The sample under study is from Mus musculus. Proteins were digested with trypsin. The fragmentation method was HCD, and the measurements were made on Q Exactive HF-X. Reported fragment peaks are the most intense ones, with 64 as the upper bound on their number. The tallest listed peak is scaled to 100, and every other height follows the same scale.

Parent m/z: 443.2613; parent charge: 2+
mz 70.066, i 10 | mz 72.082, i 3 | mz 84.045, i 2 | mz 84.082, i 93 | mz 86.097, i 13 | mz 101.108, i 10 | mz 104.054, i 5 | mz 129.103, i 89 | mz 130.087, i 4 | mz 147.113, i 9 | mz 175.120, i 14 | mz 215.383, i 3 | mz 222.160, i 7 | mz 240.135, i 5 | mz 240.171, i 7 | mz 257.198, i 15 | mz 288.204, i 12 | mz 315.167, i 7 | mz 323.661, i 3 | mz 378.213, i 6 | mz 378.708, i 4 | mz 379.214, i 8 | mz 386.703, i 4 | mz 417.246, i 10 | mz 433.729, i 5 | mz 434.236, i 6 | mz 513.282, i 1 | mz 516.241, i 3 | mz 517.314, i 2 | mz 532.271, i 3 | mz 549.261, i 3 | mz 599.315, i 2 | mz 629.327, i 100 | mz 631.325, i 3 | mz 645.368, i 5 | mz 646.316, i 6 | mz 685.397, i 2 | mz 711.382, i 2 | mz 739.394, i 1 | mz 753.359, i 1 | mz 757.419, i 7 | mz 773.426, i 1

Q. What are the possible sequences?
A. KKPDELR (prob. 99%)

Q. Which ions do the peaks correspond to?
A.
| m/z | ion |
|---|---|
| 629.327 | y5 |
| 84.082 | immonium K-NH3 |
| 257.198 | b2 |
| 175.120 | y1 |
| 86.097 | immonium L/I |
| 288.204 | y2 |
| 70.066 | immonium P |
| 417.246 | y3 |
| 101.108 | a1 |
| 379.214 | y6++ |
| 757.419 | y6 |
| 315.167 | y5++ |
| 240.171 | b2-NH3 |
| 532.271 | y4 |
| 84.045 | immonium E-H2O |

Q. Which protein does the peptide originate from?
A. Protein DEK (Dek, Q7TNV0), residues 105 to 111.

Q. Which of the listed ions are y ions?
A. y1, y2, y3, y4, y5 and y6.

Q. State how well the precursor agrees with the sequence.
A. The mass error is +0.1 ppm, as the calculated m/z is 443.2613.

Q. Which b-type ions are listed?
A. b2.